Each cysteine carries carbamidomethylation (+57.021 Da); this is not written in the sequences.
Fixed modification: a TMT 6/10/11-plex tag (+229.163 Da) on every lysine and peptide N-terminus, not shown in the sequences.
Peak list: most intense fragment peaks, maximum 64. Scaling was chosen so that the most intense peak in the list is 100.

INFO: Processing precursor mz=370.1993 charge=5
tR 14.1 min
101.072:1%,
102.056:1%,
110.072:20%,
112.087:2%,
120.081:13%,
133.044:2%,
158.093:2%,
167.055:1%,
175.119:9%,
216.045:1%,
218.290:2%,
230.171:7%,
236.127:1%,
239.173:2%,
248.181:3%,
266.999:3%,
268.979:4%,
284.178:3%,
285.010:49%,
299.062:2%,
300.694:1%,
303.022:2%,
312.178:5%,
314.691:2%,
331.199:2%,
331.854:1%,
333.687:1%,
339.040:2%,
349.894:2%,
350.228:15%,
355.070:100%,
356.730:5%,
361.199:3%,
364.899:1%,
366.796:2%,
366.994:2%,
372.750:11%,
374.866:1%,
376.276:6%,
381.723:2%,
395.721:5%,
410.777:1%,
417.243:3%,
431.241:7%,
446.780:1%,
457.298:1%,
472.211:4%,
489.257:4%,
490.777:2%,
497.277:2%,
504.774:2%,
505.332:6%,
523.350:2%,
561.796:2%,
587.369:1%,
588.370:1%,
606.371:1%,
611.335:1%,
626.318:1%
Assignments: 110.072 -> imm. H, 175.119 -> y1+, 230.171 -> intact tag, 489.257 -> y3+, 361.199 -> y2+, 561.796 -> b7++, 497.277 -> b6++, 314.691 -> b3++, 158.093 -> y1-NH3+, 366.994 -> parent-NH3^5 isotope, 366.796 -> parent-NH3^5, 112.087 -> imm. R-NH3, 102.056 -> imm. E, 626.318 -> y4+, 374.866 -> b7+++, 331.854 -> b6+++, 611.335 -> b8++, 101.072 -> imm. Q
Proposed peptide: RNQLHDEVHQWR - 99%
Matched intensity: 19%; Bond coverage: 7 of 11; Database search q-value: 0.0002; From protein: Neuroendocrine convertase 2 (Pcsk2, P28841); Organism: Rattus norvegicus; Order not fixed by the main ion series: R1-Q3, L4-D6

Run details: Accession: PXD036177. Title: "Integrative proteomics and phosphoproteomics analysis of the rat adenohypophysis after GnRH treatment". The origin of the sample is Rattus norvegicus. The sample: material: adenohypophysis; multiplexed conditions: negative control and GnRH (gonadorelin) treated. Digestion enzyme: trypsin. Fragment spectra were generated by HCD and measured on Q Exactive HF.